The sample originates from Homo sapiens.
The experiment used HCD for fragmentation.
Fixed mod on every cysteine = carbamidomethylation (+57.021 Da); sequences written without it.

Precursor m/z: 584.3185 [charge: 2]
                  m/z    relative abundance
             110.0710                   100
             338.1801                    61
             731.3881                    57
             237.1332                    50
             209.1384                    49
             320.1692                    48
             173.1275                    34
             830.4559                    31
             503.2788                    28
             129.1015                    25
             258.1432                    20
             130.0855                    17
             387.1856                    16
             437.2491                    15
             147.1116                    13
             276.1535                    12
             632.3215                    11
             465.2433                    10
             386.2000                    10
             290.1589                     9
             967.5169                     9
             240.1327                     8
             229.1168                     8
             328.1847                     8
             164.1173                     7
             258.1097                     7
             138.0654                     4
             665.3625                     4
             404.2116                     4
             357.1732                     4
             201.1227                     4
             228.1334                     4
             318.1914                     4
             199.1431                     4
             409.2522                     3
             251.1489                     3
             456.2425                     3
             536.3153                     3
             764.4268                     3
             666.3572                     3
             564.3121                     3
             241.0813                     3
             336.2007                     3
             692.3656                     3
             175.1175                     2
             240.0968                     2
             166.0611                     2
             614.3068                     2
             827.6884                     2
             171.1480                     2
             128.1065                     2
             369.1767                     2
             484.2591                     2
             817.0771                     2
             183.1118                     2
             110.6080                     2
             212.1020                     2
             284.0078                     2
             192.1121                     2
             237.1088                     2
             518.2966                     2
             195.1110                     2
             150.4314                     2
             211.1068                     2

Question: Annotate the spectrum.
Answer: 147.1116 -> y1; 276.1535 -> y2; 404.2116 -> y3; 503.2788 -> y4; 632.3215 -> y5; 731.3881 -> y6; 830.4559 -> y7; 967.5169 -> y8; 484.2591 -> y8 2+; 201.1227 -> b2; 338.1801 -> b3; 437.2491 -> b4; 536.3153 -> b5; 665.3625 -> b6; 764.4268 -> b7; 129.1015 -> y1-H2O; 130.0855 -> y1-NH3; 258.1432 -> y2-H2O; 386.2000 -> y3-H2O; 387.1856 -> y3-NH3; 614.3068 -> y5-H2O; 183.1118 -> b2-H2O; 320.1692 -> b3-H2O; 173.1275 -> a2; 409.2522 -> a4; 171.1480 -> internal VV-CO; 199.1431 -> internal VV; 209.1384 -> internal HV-CO; 211.1068 -> internal VE-H2O; 228.1334 -> internal VQ; 229.1168 -> internal VE; 237.1332 -> internal HV; 251.1489 -> internal IH; 328.1847 -> internal VVE; 336.2007 -> internal HVV; 357.1732 -> internal EVQ; 456.2425 -> internal VEVQ; 465.2433 -> internal HVVE; 110.0710 -> immonium H

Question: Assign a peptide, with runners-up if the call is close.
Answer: SIHVVEVQEK [very high]

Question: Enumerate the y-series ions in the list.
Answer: y1, y2, y3, y4, y5, y6, y7 and y8.